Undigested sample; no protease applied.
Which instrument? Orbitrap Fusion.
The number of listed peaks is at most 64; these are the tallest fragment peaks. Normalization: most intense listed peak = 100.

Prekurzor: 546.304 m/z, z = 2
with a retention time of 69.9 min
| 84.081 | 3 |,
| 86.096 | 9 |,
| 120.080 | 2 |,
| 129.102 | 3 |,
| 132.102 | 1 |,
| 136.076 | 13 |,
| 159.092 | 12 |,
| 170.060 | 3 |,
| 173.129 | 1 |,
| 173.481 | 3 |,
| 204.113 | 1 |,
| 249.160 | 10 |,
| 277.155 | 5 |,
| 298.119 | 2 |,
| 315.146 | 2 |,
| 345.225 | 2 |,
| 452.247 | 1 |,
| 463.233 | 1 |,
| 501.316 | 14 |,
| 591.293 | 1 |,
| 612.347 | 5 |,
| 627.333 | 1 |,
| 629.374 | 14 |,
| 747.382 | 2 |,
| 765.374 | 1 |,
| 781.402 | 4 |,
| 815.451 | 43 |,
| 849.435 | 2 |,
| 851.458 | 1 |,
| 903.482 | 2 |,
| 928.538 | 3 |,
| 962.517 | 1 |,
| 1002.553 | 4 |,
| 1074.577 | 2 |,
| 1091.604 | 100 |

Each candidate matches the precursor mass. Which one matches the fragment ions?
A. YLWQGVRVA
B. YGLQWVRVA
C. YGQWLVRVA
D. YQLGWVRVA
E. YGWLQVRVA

Answer: A
Matching b and y ions: 12 for A, 6 for B, 6 for C, 6 for D and 6 for E.

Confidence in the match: near certain, 99%
Peaks accounted for: 86.096 = Imm-L/I | 136.076 = Imm-Y | 159.092 = Imm-W | 249.160 = a2 | 277.155 = b2 | 315.146 = WQ internal | 345.225 = y3 | 452.247 = b7++ | 463.233 = b3 | 501.316 = y5 | 591.293 = b4 | 612.347 = y6-NH3 | 629.374 = y6 | 747.382 = b6 | 815.451 = y7 | 903.482 = b7 | 928.538 = y8 | 1002.553 = b8 | 1091.604 = precursor